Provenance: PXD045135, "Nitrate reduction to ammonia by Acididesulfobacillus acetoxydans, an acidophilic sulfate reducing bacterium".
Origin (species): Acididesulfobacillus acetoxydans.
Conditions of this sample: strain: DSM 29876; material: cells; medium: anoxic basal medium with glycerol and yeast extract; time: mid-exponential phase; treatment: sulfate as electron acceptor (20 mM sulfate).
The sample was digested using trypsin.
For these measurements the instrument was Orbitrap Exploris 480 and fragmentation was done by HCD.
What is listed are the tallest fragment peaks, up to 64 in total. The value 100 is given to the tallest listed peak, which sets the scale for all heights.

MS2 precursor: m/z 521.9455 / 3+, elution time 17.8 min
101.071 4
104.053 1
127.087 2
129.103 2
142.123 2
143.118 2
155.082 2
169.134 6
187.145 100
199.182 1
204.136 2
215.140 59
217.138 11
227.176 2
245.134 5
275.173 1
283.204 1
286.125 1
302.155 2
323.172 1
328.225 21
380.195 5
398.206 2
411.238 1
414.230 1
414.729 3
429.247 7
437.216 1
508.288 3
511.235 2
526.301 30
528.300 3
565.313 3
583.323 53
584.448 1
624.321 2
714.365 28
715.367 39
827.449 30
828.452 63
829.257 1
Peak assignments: 129.103 is y1-H2O | 414.230 is b7++ | 714.365 is b6 | 827.449 is b7
Call: SINRENIDFLTNK - toss-up, 60%
Observed mass: 1562.815 Da
Looks chimeric with: TILMGPPGAGK [z=2] - 204.136 is y2 | 215.140 is b2 | 275.173 is y3 | 328.225 is b3 | 429.247 is y5 | 526.301 is y6 | 583.323 is y7